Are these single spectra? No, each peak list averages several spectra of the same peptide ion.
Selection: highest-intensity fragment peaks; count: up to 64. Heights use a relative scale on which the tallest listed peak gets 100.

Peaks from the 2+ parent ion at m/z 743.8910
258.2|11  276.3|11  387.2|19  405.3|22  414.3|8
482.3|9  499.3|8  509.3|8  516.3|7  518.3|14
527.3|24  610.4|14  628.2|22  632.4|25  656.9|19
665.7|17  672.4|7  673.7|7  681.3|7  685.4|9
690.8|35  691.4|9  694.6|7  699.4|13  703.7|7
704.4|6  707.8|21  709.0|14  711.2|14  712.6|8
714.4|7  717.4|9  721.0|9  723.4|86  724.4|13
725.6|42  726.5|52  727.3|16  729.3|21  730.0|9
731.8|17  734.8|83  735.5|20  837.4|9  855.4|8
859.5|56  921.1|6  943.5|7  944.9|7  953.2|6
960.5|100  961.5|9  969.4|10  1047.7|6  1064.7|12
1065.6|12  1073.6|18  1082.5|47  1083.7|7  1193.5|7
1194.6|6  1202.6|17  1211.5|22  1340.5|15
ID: GVQELTINNLEEK
Chance of being right: 99%
Could also be: nothing close
Formula: C63H107N17O24 | Monoisotopic mass: 1485.7675 Da | Matched intensity: 62% | Cleavages seen: 9 of 12 | Protein match: Myosin type-2 heavy chain 1 (myo2, Q9USI6) | Residues: 1065-1077 | Order not shown by the fragments: G1-Q3, I7-N8
Ion assignments: y8 960.5, b7-H2O 723.4, parent-H2O++ 734.8, y7 859.5, b10 1082.5, y5 632.4, b5 527.3, b11 1211.5, y3 405.3, b6 628.2, y6-NH3 729.3, y3-H2O 387.2, y9 1073.6, y10 1202.6, b12 1340.5, y4 518.3, b6-H2O 610.4, b10-NH3 1065.6, b10-H2O 1064.7, y2-H2O 258.2, y2 276.3, b9 969.4, b8-H2O 837.4, y8 13C 961.5, b4 414.3, a5 499.3, b8 855.4, b5-H2O 509.3, b10 13C 1083.7, y8-NH3 943.5, b11-H2O 1193.5

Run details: In terms of species, the sample is from Schizosaccharomyces pombe. Fragmentation method: CID. MS2 resolution: low (0.5 m/z tolerance).